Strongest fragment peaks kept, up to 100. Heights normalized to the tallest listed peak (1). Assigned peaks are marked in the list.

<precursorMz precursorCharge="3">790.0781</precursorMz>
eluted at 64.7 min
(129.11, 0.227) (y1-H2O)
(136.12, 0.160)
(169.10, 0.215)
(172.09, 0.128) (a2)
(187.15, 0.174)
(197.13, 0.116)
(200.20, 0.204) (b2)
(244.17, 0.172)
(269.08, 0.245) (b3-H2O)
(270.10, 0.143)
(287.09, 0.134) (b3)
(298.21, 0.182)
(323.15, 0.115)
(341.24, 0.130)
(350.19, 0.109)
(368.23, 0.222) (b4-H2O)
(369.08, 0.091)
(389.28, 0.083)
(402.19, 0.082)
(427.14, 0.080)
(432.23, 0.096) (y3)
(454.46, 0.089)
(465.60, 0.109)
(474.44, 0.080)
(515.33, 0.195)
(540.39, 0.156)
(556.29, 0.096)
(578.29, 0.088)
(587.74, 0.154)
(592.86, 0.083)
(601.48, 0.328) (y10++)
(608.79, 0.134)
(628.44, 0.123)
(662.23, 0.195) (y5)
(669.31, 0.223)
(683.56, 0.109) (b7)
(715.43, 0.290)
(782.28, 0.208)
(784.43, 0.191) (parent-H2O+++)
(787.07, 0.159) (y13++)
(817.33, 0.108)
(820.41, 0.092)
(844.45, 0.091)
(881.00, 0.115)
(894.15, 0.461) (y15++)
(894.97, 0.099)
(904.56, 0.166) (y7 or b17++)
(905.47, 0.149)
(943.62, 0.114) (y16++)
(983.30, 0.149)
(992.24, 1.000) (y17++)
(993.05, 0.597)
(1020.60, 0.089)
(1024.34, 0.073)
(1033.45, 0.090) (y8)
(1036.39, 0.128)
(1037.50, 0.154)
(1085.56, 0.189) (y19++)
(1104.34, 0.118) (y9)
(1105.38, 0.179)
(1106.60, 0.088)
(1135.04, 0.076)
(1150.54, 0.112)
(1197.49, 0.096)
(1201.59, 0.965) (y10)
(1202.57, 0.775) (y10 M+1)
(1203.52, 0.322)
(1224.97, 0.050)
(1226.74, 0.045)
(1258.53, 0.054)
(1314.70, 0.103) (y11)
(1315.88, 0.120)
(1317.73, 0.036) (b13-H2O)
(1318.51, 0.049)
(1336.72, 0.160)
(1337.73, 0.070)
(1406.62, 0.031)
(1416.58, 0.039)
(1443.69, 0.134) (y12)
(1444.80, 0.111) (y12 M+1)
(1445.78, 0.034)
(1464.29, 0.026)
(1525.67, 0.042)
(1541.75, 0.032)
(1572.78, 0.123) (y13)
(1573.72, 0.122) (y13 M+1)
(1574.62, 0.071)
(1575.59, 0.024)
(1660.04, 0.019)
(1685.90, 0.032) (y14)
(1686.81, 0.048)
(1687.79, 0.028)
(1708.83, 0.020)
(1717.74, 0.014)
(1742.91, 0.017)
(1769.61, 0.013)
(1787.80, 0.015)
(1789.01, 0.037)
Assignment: QASVPVTIEELPAEEITEREK - 99%
Chemical formula: C102H170N26O38
Theoretical neutral mass: 2367.2169 Da
Error: -1.9 ppm
Intensity explained: 47%
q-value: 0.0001
Neutral mass: 2367.212 Da
Order not shown by the fragments: Q1-A2, E14-I16, T17-E18, R19-K21

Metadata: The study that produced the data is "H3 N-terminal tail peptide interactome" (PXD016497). The sample analysed here came from Xenopus laevis. The sample: material: egg extract; extract: biotinylated H3.3 N-terminal tail peptide pull-down, streptavidin beads. The proteins had been digested by trypsin. Which instrument and fragmentation? Orbitrap Fusion and HCD. Fragment m/z values are accurate only to about 0.5.